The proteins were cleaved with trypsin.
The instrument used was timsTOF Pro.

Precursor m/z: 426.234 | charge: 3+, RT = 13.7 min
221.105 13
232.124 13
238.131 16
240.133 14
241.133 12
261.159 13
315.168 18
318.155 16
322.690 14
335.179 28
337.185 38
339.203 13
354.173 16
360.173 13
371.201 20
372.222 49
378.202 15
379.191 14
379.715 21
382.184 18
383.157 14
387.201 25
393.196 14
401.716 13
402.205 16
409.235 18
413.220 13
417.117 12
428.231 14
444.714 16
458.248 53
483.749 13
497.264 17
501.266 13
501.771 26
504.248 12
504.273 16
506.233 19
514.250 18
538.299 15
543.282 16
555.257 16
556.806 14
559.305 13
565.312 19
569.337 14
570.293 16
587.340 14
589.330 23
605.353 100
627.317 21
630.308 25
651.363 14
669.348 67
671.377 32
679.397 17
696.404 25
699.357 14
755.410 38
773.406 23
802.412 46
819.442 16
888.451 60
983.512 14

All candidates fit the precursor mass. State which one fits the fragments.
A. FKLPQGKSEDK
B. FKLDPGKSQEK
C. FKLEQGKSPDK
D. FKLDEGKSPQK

D, namely FKLDEGKSPQK. The matched b and y ions number 4 for A, 5 for B, 3 for C and 9 for D.

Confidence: 99%
Fragment annotation:
mz,ion
315.168,EGK internal
322.690,y6++
372.222,y3
378.202,y7-H2O++
501.266,y9++
501.771,b9++
504.273,b4
556.806,y10-NH3++
565.312,y10++
569.337,y5-H2O
587.340,y5
755.410,y7-H2O
773.406,y7
888.451,y8
983.512,y9-H2O